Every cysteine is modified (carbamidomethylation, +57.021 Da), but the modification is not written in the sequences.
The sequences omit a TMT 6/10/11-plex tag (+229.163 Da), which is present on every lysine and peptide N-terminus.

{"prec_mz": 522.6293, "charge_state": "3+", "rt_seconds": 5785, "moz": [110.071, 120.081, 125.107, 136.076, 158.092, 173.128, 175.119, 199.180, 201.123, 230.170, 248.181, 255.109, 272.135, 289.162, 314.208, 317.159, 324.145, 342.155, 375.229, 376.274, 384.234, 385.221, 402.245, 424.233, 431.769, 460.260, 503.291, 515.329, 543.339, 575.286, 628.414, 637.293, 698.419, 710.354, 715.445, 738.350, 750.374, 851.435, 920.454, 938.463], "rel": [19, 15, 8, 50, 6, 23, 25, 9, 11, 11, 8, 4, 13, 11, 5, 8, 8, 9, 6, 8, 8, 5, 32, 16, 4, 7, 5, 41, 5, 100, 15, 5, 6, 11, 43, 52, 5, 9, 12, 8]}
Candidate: TEDYLSLILNR (confidence 0.99)
Mods: only the fixed ones; Chemical formula: C67[13C]4H117N16[15N]O22; Precursor mass error: -0.2 ppm; Share of listed intensity explained: 78%; Protein: Albumin (ALB, P02769); Position in protein: 472-482; Neutral mass: 1564.866 Da; Order taken from the database: T1-E2
Fragment annotation: 175.119 [y1]; 289.162 [y2]; 402.245 [y3]; 515.329 [y4]; 628.414 [y5]; 715.445 [y6]; 460.260 [b2]; 575.286 [b3]; 738.350 [b4]; 851.435 [b5]; 938.463 [b6]; 158.092 [y1-NH3]; 272.135 [y2-NH3]; 384.234 [y3-H2O]; 385.221 [y3-NH3]; 698.419 [y6-NH3]; 920.454 [b6-H2O]; 710.354 [a4]; 173.128 [internal LS-CO]; 201.123 [internal LS]; 314.208 [internal LSL]; 136.076 [imm Y]; 230.170 [tag ion]

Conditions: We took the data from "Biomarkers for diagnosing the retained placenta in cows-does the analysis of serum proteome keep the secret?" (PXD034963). The sample was obtained from Bos taurus. Experimental condition: material: serum; time: 12-24 h after calving; mixed groups: retained placenta and physiologic puerperium samples plus pooled internal standard. The proteins underwent trypsin digestion. Mass spectrometer used: Q Exactive.